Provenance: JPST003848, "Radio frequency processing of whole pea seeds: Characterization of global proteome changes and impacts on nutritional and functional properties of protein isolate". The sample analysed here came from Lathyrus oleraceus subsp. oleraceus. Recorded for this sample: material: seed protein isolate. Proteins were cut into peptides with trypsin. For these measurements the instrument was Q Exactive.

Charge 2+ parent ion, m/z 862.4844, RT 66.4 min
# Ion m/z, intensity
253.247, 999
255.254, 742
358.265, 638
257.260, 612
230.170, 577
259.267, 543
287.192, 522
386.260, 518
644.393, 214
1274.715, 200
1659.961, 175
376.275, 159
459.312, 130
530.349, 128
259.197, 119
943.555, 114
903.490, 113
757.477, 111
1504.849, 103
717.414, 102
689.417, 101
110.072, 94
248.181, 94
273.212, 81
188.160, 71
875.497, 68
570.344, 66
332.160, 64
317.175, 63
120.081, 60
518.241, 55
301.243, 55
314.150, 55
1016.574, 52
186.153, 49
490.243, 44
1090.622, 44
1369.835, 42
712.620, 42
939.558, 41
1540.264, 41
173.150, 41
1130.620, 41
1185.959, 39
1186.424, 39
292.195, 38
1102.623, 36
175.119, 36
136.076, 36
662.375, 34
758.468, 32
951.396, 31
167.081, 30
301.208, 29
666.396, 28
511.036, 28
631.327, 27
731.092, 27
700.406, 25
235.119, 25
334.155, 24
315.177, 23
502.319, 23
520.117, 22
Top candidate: [+229.1629]-GVPSFWLNAM[+15.9949]K[+229.1629]
Reliability: 99%
PTMs: a TMT 6/10/11-plex tag on the N-terminus, oxidation on M10 and a TMT 6/10/11-plex tag on K11
Monoisotopic mass: 1722.9533 Da
Precursor mass error: +0.6 ppm
Bond coverage: 8 of 10
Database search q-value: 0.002
Fragment assignments: 376.28 is y1; 287.19 is b1; 386.26 is b2; 570.34 is b4; 717.41 is b5; 903.49 is b6; 1016.57 is b7; 1130.62 is b8; 459.31 is y2-CH4SO; 530.35 is y3-CH4SO; 644.39 is y4-CH4SO; 757.48 is y5-CH4SO; 943.56 is y6-CH4SO; 1090.62 is y7-CH4SO; 1274.72 is y9-CH4SO; 259.20 is a1; 358.27 is a2; 689.42 is a5; 875.50 is a6; 1102.62 is a8; 314.15 is PSF-H2O internal; 332.16 is PSF internal; 518.24 is PSFW internal; 631.33 is PSFWL internal; 120.08 is immonium F; 230.17 is intact tag